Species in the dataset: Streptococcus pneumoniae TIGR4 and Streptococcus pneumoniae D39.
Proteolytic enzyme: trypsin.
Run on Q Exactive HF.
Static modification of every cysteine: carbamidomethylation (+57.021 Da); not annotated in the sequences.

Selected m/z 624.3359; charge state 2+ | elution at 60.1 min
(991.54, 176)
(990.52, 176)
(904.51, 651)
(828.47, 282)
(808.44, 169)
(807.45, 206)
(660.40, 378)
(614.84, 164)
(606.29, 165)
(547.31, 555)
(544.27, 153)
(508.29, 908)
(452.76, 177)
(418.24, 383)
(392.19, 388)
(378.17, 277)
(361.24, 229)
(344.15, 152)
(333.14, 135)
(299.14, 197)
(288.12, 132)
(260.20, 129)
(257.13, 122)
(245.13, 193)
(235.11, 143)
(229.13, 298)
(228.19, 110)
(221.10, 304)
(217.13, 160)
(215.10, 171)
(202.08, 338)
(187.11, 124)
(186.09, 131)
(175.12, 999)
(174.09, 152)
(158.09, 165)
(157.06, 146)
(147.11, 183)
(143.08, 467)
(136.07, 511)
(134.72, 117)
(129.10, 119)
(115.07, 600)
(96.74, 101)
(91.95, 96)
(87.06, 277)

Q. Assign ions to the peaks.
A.
- imm N, 87.06
- y1-H2O, 129.10
- b2, 143.08
- y1, 147.11
- a3, 229.13
- b3, 257.13
- y2, 260.20
- internal NSP, 299.14
- b4, 344.15
- y3, 361.24
- y8(2+), 452.76
- internal PFIGE, 544.27
- y5, 547.31
- y6, 660.40
- y7, 807.45
- y8, 904.51
- y9, 991.54

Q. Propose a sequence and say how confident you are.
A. AANSPFIGETLK [high, 99%]

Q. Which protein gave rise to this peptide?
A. Dihydroorotase (pyrC, Q97QN4, Streptococcus pneumoniae), residues 395 to 406.